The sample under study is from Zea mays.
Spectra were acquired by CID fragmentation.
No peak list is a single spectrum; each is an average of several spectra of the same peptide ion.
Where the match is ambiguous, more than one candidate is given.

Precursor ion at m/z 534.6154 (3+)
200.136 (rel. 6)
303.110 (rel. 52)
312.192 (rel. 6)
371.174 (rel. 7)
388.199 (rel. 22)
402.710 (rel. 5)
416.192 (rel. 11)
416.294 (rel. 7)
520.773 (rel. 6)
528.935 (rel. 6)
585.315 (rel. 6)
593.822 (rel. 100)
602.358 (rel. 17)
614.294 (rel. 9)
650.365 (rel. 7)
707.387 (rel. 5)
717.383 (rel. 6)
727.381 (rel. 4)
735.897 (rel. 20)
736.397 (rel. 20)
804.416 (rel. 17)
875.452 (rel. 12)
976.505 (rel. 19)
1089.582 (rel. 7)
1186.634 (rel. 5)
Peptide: MGNIPLTASDGEIRK, 0.99
Modified residues: none
Elemental formula: C67H116N20O23S
Intensity explained: 93%
Bond coverage: 11 of 14
Stretches of unproven order: G11-E12, I13-K15
Fragment assignments: 416.294 -> y3, 602.358 -> y5, 717.383 -> y6, 804.416 -> y7, 402.710 -> y7++, 875.452 -> y8, 976.505 -> y9, 1089.582 -> y10, 1186.634 -> y11, 593.822 -> y11++, 650.365 -> y12++, 707.387 -> y13++, 735.897 -> y14++, 303.110 -> b3, 416.192 -> b4, 727.381 -> b7, 200.136 -> y3-NH3++, 388.199 -> a4, 528.935 -> prec-NH3+++, 312.192 -> int PLT, 736.397 -> y14++ isotope